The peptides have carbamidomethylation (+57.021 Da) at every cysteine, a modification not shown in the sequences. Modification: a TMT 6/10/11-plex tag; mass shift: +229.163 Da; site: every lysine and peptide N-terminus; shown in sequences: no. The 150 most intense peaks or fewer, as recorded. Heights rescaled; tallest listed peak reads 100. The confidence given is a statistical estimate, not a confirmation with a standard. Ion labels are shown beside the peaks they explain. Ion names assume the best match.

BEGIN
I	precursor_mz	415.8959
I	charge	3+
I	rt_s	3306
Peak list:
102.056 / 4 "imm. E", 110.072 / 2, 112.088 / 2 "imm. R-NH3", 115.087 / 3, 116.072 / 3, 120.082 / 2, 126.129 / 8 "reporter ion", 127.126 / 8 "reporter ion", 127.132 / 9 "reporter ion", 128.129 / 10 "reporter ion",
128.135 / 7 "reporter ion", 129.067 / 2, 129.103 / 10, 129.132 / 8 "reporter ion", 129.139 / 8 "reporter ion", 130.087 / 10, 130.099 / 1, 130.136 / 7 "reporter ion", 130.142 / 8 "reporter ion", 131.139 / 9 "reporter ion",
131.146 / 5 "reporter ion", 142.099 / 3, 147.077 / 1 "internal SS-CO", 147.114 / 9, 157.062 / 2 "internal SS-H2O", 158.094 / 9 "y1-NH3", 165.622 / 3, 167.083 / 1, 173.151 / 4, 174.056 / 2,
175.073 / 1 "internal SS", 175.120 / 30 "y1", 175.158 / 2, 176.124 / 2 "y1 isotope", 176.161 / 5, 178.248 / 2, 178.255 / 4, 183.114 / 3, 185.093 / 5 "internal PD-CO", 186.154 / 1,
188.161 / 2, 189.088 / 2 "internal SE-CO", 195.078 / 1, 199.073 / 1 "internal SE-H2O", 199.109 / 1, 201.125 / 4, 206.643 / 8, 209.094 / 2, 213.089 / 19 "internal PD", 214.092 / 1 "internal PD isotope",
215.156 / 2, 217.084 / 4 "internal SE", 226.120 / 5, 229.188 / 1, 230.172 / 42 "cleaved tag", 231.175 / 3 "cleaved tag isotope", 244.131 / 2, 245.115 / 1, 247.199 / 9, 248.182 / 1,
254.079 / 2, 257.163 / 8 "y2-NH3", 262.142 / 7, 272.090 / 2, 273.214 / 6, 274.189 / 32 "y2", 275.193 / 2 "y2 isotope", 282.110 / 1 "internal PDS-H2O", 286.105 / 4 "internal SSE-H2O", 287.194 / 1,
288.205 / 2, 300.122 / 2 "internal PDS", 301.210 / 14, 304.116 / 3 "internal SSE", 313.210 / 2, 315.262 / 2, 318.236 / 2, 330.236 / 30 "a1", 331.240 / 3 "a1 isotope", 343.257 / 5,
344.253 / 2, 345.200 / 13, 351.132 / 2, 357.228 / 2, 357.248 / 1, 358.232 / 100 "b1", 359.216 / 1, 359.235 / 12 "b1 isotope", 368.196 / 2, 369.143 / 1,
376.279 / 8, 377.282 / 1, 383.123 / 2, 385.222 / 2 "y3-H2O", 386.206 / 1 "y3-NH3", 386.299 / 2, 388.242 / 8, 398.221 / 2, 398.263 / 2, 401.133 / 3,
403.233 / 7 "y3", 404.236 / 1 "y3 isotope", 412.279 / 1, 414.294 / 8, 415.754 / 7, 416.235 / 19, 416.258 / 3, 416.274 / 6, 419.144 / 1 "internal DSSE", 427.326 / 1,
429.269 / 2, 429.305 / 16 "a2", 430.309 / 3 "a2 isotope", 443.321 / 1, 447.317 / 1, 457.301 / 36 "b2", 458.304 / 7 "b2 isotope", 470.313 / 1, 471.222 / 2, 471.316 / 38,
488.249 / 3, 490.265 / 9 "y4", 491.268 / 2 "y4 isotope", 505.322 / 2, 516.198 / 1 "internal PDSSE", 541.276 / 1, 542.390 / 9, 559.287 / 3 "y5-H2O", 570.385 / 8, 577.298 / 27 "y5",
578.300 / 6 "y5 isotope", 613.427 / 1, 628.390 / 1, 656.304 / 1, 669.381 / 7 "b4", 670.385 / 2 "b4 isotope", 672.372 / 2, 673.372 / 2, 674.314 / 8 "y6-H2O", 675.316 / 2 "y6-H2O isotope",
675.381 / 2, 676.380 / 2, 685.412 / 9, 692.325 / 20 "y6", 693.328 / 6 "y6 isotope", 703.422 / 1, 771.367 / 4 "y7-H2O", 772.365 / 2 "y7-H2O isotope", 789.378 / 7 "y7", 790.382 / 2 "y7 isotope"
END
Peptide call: QVPDSSEVR
Confidence in the match: 99%
PTMs: only the fixed ones; Chemical formula: C49[13C]4H89N14[15N]O19; Calculated monoisotopic mass: 1244.6564 Da; Precursor error: +7.6 ppm; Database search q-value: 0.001; Observed mass: 1244.666 Da; Stretches of unproven order: none

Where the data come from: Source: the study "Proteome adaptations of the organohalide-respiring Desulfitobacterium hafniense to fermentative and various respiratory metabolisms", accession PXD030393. Material from Desulfitobacterium hafniense DCB-2 was analysed. The sample: strain: DCB-2; material: cells; extract: OFF-Gel peptide fraction; fraction: 01. Protein cleavage by trypsin. Setup: Orbitrap Fusion Lumos, HCD.